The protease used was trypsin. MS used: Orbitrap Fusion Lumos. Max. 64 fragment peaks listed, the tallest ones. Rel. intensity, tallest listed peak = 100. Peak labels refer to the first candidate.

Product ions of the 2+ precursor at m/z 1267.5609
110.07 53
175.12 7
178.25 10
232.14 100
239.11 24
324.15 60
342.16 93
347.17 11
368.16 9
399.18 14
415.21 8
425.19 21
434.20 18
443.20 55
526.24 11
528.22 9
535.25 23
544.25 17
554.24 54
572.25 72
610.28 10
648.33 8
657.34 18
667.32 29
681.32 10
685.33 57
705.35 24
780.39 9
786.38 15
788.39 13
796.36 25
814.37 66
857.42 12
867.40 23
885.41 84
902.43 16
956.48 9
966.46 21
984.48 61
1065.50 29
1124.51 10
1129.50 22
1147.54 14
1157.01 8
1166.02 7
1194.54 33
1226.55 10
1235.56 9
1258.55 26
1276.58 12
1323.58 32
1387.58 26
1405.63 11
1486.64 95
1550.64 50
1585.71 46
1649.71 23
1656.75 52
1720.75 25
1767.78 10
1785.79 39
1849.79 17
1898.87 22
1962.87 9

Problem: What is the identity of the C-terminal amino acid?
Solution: Arginine (R).

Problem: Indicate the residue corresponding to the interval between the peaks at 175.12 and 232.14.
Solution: Here the gap is 57.02, a match for glycine (G) with its residue mass of 57.02.

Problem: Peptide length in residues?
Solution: Peptide length = 22 residues.

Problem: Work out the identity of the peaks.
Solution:
175.12  y1 +R
232.14  y2 +G
347.17  y3 +D
434.20  y4 +S
535.25  y5 +T
648.33  y6 +L
705.35  y7 +G
1129.50  y10 +YNM[Oxidation]
1258.55  y11 +E
1387.58  y12 +E
1550.64  y13 +Y
1649.71  y14 +V
1720.75  y15 +A
1849.79  y16 +E
1962.87  y17 +L
342.16  b3 +GFH
443.20  b4 +T
572.25  b5 +E
685.33  b6 +L
814.37  b7 +E
885.41  b8 +A
984.48  b9 +V
1147.54  b10 +Y
1276.58  b11 +E
1405.63  b12 +E
788.39  y8-CH4SO
902.43  y9-CH4SO
1065.50  y10-CH4SO
1194.54  y11-CH4SO
1323.58  y12-CH4SO
1486.64  y13-CH4SO
1585.71  y14-CH4SO
1656.75  y15-CH4SO
1785.79  y16-CH4SO
1898.87  y17-CH4SO
1157.01  y20-NH3^2
324.15  b3-H2O
425.19  b4-H2O
554.24  b5-H2O
667.32  b6-H2O
796.36  b7-H2O
867.40  b8-H2O
415.21  a4
544.25  a5
657.34  a6
786.38  a7
857.42  a8
956.48  a9
1235.56  p-CH4SO^2
239.11  HT internal
368.16  HTE internal
110.07  Imm-H

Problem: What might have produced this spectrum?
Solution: GFHTELEAVYEEYNM[Oxidation]GLTSDGR
How sure: 0.99

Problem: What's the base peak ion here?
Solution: Peak at m/z 232.14, assigned y2: the last 2 residues (GR), charge 1+.

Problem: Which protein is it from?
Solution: Peptidase M16 (CTM58_01135, A0A2M8TSA9), residues 201 to 222 (not unique: other genes encoding it, 13).

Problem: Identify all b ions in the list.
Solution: b3, b4, b5, b6, b7, b8, b9, b10, b11 and b12.

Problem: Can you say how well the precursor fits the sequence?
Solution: Referenced to the computed m/z of 1267.5606, the error is +0.2 ppm.